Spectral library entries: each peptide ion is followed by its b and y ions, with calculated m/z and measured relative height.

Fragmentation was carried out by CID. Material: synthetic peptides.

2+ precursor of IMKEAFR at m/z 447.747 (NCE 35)
175.119	4	y1
245.132	11	b2
287.157	1	b5²⁺
322.187	4	y2
325.685	69	y5²⁺
373.227	2	b3
391.205	49	y6²⁺
393.224	19	y3
502.269	8	b4
522.267	61	y4
573.307	1	b5
650.362	100	y5
720.375	3	b6
781.403	15	y6

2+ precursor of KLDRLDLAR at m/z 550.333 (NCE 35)
175.119	15	y1
242.186	1	b2
246.156	2	y2
257.161	1	b4²⁺
294.179	1	y5²⁺
357.213	4	b3
359.240	85	y3
371.216	1	b6²⁺
372.230	49	y6²⁺
427.758	1	b7²⁺
429.743	6	y7²⁺
463.277	3	b8²⁺
474.267	5	y4
486.285	10	y8²⁺
513.314	5	b4
587.351	11	y5
626.398	3	b5
741.425	100	b6
743.452	7	y6
854.509	4	b7
858.479	1	y7
925.547	26	b8
971.563	3	y8

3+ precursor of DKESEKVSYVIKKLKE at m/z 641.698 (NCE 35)
187.090	2	b3²⁺
195.123	2	y3²⁺
244.129	6	b2
259.171	4	y4²⁺
276.155	10	y2
295.127	2	b5²⁺
323.218	2	y5²⁺
359.174	3	b6²⁺
373.172	11	b3
379.760	6	y6²⁺
389.239	7	y3
408.709	4	b7²⁺
429.295	6	y7²⁺
452.225	5	b8²⁺
460.204	5	b4
517.334	20	y4
533.756	8	b9²⁺
554.342	41	y9²⁺
583.290	27	b10²⁺
589.246	14	b5
603.876	72	y10²⁺
645.429	7	y5
667.924	24	y11²⁺
703.880	8	b12²⁺
717.341	9	b6
732.445	10	y12²⁺
758.513	32	y6
767.927	19	b13²⁺
775.961	67	y13²⁺
816.410	7	b7
824.469	19	b14²⁺
840.483	100	y14²⁺
857.582	10	y7
888.517	28	b15²⁺
903.442	4	b8
904.530	4	y15²⁺
1020.645	6	y8
1066.505	4	b9
1107.677	7	y9
1165.573	4	b10
1206.746	2	y10
1278.658	3	b11
1334.841	1	y11
1406.753	1	b12
1534.848	1	b13

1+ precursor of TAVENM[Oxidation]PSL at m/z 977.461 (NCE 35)
272.160	1	b3
316.187	10	y3
401.203	3	b4
463.222	16	y4
515.246	3	b5
577.265	15	y5
662.281	100	b6
706.308	12	y6
759.334	4	b7
805.376	47	y7
846.366	13	b8
876.413	1	y8

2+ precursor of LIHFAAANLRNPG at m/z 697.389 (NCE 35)
227.175	1	b2
287.135	2	y3
327.192	1	b6²⁺
364.234	17	b3
371.204	1	y7²⁺
419.732	1	b8²⁺
442.241	1	y9²⁺
443.236	10	y4
476.274	1	b9²⁺
511.303	10	b4
515.775	1	y10²⁺
554.325	8	b10²⁺
556.320	8	y5
582.340	16	b5
584.305	100	y11²⁺
611.346	27	b11²⁺
640.847	3	y12²⁺
653.377	19	b6
659.873	6	b12²⁺
670.363	18	y6
724.414	11	b7
741.400	22	y7
812.437	28	y8
838.457	7	b8
883.474	36	y9
951.541	10	b9
1030.543	31	y10
1107.642	11	b10
1167.602	3	y11
1221.685	11	b11
1280.686	1	y12
1318.738	1	b12

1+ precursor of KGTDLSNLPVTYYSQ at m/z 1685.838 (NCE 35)
515.282	2	b5
560.235	1	y4
602.314	4	b6
661.283	4	y5
716.357	11	b7
760.351	1	y6
829.441	100	b8
857.404	52	y7
926.494	5	b9
970.488	16	y8
1025.563	58	b10
1084.531	3	y9
1126.610	31	b11
1171.563	5	y10
1284.647	25	y11
1289.674	74	b12
1399.674	2	y12
1452.737	86	b13
1500.722	3	y13
1539.769	65	b14
1557.743	26	y14